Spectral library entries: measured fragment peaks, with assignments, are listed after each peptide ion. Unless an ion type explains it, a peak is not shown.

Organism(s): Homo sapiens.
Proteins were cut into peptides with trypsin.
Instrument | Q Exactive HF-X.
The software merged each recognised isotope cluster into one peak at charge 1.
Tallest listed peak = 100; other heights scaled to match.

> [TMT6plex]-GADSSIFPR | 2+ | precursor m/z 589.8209
112.087,6 imm. R-NH3
120.081,26 imm. F
158.093,6 y1-NH3
175.119,21 y1
230.171,100 whole tag
255.146,26 y2-NH3
272.173,12 y2
287.193,5 b1
358.229,3 b2
402.215,5 y3-NH3
419.242,3 y3
473.256,11 b3
560.289,4 b4
619.328,5 a5
629.311,6 b5-H2O
647.322,25 b5
706.390,18 y6
732.412,9 a6
760.407,12 b6
879.483,3 a7
907.477,4 b7
1178.643,33 precursor
How sure: 99%

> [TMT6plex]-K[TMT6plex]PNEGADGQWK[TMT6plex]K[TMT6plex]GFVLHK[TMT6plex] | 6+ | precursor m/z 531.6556
102.055,7 imm. E
110.071,64 imm. H
120.081,15 imm. F
159.092,11 imm. W
212.103,6 int PN
230.171,100 whole tag
376.276,97 y1
513.336,90 y2
559.434,40 a1
587.429,36 b1
626.420,16 y3
798.526,20 b3
899.573,7 a4
927.568,20 b4
984.590,23 b5
1055.629,11 b6
1170.654,36 b7
1227.677,10 b8
1355.734,11 b9
1830.177,6 y9
2015.257,16 y11
2130.283,6 y12
2256.333,7 b12
2313.353,26 b13
2432.428,70 a14
2443.400,6 b14-NH3
2460.423,59 b14
2501.431,6 y16
2531.496,35 a15
2559.492,44 b15
2644.581,7 a16
2672.578,11 b16
How sure: 99%

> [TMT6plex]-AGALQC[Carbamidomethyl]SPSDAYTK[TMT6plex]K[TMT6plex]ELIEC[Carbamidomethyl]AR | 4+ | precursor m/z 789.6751
101.071,22 imm. Q
133.043,34 imm. C(cam)
136.076,5 imm. Y
175.119,23 y1
230.171,49 whole tag
242.151,7 int LQ
246.157,5 y2
273.213,7 a1
300.120,8 int PSD
301.208,10 b1
358.230,12 b2
401.272,12 a3
406.187,15 y3
429.267,93 b3
514.357,12 a4
535.231,8 y4
542.352,100 b4
642.415,7 a5
648.315,6 y5
670.410,64 b5
761.400,11 y6
802.445,5 a6
830.441,22 b6
917.472,14 b7
1216.586,11 b10
1604.962,7 y9
1706.008,18 y10
1869.072,12 y11
1923.094,5 y12-NH3
1940.110,94 y12
2222.206,15 y15-NH3
2309.243,7 y16-NH3
2469.262,5 y17-NH3
How sure: 99%

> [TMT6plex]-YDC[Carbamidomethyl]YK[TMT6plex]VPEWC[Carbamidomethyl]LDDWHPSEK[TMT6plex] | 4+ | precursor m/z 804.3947
110.071,83 imm. H
133.043,3 imm. C(cam)
136.076,5 imm. Y
159.092,38 imm. W
169.134,3 int VP-CO
185.092,2 int PS
197.129,2 int VP
227.103,6 int PE
230.171,42 whole tag
235.119,6 int HP
246.128,3 int C[Carbamidomethyl]L-CO
274.122,2 int C[Carbamidomethyl]L
296.151,3 int WH-CO
324.146,11 int WH
347.117,2 int WC[Carbamidomethyl]
376.277,17 y1
393.234,4 b1
413.183,4 int PEW
505.319,12 y2
508.262,12 b2
573.216,3 int PEWC[Carbamidomethyl]
574.342,3 y3-H2O
592.352,20 y3
668.293,3 b3
671.395,4 y4-H2O
689.405,100 y4
808.453,8 y5-H2O
826.464,6 y5
831.356,2 b4
1160.620,8 a5
1188.615,29 b5
1259.688,16 a6
1287.683,37 b6
1485.785,4 a8
1513.780,22 b8
1671.865,5 a9
1699.860,8 b9
How sure: 99%